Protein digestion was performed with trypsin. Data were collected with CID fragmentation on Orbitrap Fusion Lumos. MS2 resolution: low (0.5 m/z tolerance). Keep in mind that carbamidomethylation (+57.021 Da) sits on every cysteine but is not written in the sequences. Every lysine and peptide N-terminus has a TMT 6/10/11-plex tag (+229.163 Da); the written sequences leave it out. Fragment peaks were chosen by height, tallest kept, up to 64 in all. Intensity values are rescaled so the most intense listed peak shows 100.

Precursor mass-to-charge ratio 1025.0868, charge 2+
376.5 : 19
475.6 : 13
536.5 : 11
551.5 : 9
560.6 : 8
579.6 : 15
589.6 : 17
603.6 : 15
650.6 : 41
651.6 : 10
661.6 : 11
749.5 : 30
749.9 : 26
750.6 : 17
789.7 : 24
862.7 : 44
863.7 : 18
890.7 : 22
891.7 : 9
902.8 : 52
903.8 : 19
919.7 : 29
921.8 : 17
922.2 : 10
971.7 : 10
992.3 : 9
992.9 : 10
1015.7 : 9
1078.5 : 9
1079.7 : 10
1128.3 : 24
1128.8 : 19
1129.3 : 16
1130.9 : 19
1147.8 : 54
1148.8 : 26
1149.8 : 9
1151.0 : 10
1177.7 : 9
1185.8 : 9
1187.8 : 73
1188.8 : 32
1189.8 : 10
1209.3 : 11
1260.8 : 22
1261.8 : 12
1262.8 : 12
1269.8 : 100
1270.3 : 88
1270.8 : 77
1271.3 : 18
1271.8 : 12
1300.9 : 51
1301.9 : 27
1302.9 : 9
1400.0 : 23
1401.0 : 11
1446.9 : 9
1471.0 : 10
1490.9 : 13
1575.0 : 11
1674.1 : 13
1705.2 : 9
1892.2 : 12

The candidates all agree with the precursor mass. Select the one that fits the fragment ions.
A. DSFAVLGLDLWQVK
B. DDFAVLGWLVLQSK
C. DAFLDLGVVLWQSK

Option A, DSFAVLGLDLWQVK.

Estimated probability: 99%
Annotated peaks: 1187.8 is y8, 1147.8 is b9, 902.8 is y5, 1300.9 is y9, 862.7 is b6, 650.6 is b4, 1188.8 is y8 13C, 749.5 is b5, 919.7 is b7, 1301.9 is y9 13C, 1148.8 is b9 13C, 789.7 is y4, 1400.0 is y10, 1260.8 is b10, 1130.9 is y7, 903.8 is y5 13C, 376.5 is y1, 863.7 is b6 13C, 603.6 is y3, 579.6 is b3, 1674.1 is b13, 475.6 is y2, 1261.8 is b10 13C, 1575.0 is b12, 1401.0 is y10 13C, 1471.0 is y11, 651.6 is b4 13C, 1705.2 is y13, 551.5 is a3, 1446.9 is b11